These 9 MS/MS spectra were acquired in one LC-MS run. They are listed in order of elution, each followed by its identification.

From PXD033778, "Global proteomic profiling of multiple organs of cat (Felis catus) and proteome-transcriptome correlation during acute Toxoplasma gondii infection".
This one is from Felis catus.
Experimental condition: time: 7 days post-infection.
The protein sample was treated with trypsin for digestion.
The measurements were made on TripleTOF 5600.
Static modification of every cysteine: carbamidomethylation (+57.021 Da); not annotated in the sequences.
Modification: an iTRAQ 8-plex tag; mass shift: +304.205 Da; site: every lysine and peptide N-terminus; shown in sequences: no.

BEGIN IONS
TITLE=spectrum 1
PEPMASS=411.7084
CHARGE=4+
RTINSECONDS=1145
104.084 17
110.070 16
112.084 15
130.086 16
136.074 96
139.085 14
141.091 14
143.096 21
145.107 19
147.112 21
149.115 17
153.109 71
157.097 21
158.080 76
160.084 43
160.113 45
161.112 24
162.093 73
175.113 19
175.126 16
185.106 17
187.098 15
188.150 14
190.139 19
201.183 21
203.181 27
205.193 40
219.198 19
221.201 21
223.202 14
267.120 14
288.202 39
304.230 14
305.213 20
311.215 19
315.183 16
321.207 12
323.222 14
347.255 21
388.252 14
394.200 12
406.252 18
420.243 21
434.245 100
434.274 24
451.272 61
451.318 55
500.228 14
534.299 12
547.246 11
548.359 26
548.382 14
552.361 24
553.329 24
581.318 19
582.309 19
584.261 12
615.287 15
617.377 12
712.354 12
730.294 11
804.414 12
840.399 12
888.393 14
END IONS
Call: DNNREEMYIR [0.95]
Precursor error: +0.3 ppm
Bond coverage: 5 of 9
From protein: Dedicator of cytokinesis 2 (DOCK2, A0ABI7Z8K3)
What each peak is: 434.245 [y3-NH3+], 136.074 [Y immonium], 451.272 [y3+], 288.202 [y2+], 420.243 [b1+], 305.213 [cleaved tag], 582.309 [y4+], 804.414 [b4+], 840.399 [y6+], 394.200 [b4-NH3++]

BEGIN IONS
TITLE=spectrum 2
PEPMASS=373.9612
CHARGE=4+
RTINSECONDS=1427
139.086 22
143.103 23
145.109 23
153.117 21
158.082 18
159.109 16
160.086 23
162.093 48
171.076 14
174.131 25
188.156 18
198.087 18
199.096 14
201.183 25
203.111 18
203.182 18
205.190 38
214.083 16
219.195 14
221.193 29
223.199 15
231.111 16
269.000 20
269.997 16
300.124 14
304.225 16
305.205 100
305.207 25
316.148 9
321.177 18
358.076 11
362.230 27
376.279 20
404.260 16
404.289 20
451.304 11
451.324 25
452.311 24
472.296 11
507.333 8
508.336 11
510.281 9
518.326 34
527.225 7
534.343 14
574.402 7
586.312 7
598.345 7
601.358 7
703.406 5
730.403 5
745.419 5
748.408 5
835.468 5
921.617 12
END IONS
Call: VNTEFM[Oxidation]K [0.90]
Precursor error: -4.0 ppm
Bond coverage: 4 of 6
From protein: Tripeptidyl-peptidase 1 (TPP1, A0ABI7Z7Q4)
What each peak is: 518.326 [b2+], 451.324 [y1+], 376.279 [a1+], 598.345 [y2+], 601.358 [b3-H2O+], 748.408 [b4+], 745.419 [y3+], 730.403 [b4-H2O+]

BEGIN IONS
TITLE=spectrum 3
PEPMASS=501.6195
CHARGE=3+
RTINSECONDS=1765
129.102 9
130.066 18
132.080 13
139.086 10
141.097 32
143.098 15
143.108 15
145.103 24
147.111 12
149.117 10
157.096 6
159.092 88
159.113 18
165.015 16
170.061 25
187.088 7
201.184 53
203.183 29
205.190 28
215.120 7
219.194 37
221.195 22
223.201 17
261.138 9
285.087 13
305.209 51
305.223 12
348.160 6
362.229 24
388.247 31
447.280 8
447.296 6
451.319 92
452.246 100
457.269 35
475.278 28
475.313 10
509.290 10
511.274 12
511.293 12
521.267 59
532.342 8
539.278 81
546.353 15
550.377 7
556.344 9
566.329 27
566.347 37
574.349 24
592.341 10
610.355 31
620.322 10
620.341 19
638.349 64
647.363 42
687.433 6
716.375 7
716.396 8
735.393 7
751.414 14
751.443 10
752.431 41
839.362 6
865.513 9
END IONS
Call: M[Oxidation]SVIWDK [0.99]
Precursor error: -3.8 ppm
Bond coverage: 6 of 6
What each peak is: 452.246 [b1+], 451.319 [y1+], 159.092 [W immonium], 539.278 [b2+], 638.349 [b3+], 521.267 [b2-H2O+], 752.431 [y3+], 566.347 [y2+], 610.355 [a3+], 574.349 [b3-CH4SO+], 620.341 [b3-H2O+], 511.293 [a2+], 751.443 [b4+], 865.513 [y4+], 735.393 [y3-NH3+], 687.433 [b4-CH4SO+]

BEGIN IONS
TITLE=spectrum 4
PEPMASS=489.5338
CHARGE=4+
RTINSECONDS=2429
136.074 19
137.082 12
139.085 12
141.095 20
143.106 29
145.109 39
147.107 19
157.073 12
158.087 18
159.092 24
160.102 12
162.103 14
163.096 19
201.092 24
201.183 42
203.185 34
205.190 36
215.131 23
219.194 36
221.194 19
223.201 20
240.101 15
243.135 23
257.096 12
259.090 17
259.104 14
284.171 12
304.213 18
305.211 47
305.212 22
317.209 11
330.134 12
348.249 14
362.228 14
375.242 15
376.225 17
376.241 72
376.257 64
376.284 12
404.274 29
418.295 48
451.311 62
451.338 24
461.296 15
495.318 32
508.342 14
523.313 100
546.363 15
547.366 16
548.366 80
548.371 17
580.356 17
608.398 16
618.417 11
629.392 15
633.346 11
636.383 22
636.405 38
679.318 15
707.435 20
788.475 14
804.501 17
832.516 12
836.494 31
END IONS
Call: AFLAELEQNSPK [0.98]
Precursor error: +3.9 ppm
Bond coverage: 6 of 11
From protein: Microtubule actin crosslinking factor 1 (MACF1, A0ABI8AGN4)
What each peak is: 523.313 [b2+], 451.311 [y1+], 636.405 [b3+], 495.318 [a2+], 836.494 [b5+], 305.212 [cleaved tag], 707.435 [b4+], 548.371 [y2+], 608.398 [a3+], 348.249 [a1+]

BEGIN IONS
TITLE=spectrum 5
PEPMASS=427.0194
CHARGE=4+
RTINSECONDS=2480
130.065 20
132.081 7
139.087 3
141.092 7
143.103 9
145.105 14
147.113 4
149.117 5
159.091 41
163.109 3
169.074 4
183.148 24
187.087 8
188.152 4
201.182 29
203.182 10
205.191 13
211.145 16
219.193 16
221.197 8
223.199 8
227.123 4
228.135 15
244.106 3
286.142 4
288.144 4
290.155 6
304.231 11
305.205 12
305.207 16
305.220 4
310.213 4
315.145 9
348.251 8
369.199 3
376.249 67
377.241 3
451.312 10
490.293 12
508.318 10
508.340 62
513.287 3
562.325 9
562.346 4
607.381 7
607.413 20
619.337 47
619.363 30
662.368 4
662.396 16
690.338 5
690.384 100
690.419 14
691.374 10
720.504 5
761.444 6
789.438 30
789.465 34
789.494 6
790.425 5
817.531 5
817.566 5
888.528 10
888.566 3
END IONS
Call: AWGAVVPLVGK [0.99]
Precursor error: -3.7 ppm
Bond coverage: 10 of 10
From protein: CYFIP related Rac1 interactor B (CYRIB, A0ABI7WMQ5)
What each peak is: 690.384 [b4+], 376.249 [b1+], 508.340 [y2+], 159.091 [W immonium], 789.465 [b5+], 619.363 [b3+], 183.148 [internal-PL-CO], 607.413 [y3+], 211.145 [internal-PL], 662.396 [a4+], 228.135 [internal-GAV], 888.528 [b6+], 451.312 [y1+], 562.325 [b2+], 315.145 [internal-WGA], 348.251 [a1+], 817.531 [y5+], 720.504 [y4+], 310.213 [internal-VPL], 244.106 [internal-WG]

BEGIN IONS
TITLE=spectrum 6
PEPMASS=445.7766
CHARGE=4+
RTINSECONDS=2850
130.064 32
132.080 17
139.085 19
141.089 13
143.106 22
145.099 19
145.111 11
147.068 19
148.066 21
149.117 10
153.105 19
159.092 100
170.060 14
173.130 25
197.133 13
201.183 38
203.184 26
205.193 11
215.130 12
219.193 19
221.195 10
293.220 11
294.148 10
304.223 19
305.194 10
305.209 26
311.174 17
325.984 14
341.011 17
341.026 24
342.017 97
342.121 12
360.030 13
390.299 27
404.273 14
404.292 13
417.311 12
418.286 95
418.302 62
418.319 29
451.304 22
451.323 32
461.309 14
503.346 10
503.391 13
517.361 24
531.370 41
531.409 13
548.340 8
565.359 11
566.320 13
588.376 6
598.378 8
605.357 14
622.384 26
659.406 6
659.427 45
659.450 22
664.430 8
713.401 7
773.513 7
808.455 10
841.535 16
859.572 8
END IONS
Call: LLQISLWGNK [0.99]
Precursor error: -5.3 ppm
Bond coverage: 7 of 9
From protein: Sugar phosphate phosphatase (ARMT1, A0ABI7Y3S6)
What each peak is: 159.092 [W immonium], 418.302 [b1+], 451.323 [y1+], 390.299 [a1+], 622.384 [y3+], 659.450 [b3+], 841.535 [b5-H2O+], 605.357 [y3-NH3+], 503.391 [a2+], 565.359 [y2+], 808.455 [y4+], 548.340 [y2-NH3+], 859.572 [b5+]

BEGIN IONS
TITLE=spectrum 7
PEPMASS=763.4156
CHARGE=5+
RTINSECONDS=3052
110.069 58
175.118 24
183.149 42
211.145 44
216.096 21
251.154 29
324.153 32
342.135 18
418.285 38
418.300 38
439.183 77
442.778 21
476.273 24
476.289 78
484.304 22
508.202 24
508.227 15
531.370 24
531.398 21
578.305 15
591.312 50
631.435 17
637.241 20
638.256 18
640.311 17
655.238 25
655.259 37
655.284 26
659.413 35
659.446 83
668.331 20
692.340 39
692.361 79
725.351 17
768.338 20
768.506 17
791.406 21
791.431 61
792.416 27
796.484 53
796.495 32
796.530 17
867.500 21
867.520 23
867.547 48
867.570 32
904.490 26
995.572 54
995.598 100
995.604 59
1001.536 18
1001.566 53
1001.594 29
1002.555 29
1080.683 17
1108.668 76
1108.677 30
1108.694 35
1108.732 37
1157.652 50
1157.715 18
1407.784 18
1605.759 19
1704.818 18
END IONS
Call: LIQHAQIPPEDSEIITNMAHLGVPIVTDSTLR [0.90]
Precursor error: -0.9 ppm
Bond coverage: 14 of 31
From protein: Syntaxin binding protein 1 (STXBP1, A0ABI8ALC4)
What each peak is: 995.598 [b6+], 659.446 [b3+], 692.361 [y6+], 476.289 [y4+], 439.183 [internal-PPED], 791.431 [y7+], 110.069 [H immonium], 1001.566 [y9+], 591.312 [y5+], 1157.652 [y11+], 867.547 [b5+], 418.300 [b1+], 655.259 [internal-PPEDSE], 796.495 [b4+], 1108.677 [b7+], 904.490 [y17-NH3++], 175.118 [y1+], 1407.784 [y13+], 631.435 [a3+], 768.506 [a4+], 1080.683 [a7+]

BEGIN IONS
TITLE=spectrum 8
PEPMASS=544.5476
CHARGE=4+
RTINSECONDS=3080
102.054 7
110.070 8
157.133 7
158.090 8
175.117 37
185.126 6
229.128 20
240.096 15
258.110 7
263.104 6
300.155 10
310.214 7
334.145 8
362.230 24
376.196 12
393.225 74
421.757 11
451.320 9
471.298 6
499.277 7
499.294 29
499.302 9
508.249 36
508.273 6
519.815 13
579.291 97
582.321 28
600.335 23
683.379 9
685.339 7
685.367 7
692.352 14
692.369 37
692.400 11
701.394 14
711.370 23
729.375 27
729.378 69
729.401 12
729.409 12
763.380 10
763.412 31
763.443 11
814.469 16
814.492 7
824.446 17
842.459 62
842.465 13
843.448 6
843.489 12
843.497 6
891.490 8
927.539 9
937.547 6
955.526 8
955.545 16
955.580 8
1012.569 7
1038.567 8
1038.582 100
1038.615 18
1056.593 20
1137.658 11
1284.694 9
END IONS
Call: GHTELLTVEQALADFAR [0.99]
Precursor error: -1.2 ppm
Bond coverage: 14 of 16
From protein: Dipeptidyl peptidase 7 (DPP7, A0ABI7YSY0)
What each peak is: 1038.582 [b7-H2O+], 579.291 [y5+], 393.225 [y3+], 729.378 [b4+], 692.369 [y6+], 175.117 [y1+], 508.249 [y4+], 763.412 [y7+], 499.294 [b2+], 582.321 [b3-H2O+], 362.230 [b1+], 600.335 [b3+], 711.370 [b4-H2O+], 229.128 [y2-NH3+], 1056.593 [b7+], 824.446 [b5-H2O+], 814.469 [a5+], 955.545 [b6+], 842.465 [b5+], 376.196 [y3-NH3+], 1137.658 [b8-H2O+], 300.155 [internal-LAD], 1284.694 [b9+], 158.090 [y1-NH3+], 110.070 [H immonium], 157.133 [internal-AL-CO], 102.054 [E immonium], 937.547 [b6-H2O+], 263.104 [internal-DF], 185.126 [internal-AL], 471.298 [a2+]

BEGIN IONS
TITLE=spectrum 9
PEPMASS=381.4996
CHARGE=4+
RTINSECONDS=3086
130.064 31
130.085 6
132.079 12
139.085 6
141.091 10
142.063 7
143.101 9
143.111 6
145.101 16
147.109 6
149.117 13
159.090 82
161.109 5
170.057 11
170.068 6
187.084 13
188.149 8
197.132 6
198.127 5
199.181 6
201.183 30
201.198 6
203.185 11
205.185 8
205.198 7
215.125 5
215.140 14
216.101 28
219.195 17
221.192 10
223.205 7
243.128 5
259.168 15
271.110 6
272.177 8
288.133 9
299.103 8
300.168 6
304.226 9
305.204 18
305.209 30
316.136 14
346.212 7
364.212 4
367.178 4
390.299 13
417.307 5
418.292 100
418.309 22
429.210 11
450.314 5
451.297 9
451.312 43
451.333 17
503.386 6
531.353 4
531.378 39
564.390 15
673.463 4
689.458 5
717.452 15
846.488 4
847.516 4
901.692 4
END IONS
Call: IIWELIK [0.98]
Precursor error: -3.4 ppm
Bond coverage: 6 of 6
From protein: Isocitrate dehydrogenase [NADP] (IDH1, A0ABI7YFB6)
What each peak is: 418.292 [b1+], 159.090 [W immonium], 451.312 [y1+], 531.378 [b2+], 305.209 [cleaved tag], 717.452 [b3+], 564.390 [y2+], 390.299 [a1+], 429.210 [internal-IWE], 689.458 [a3+], 846.488 [b4+]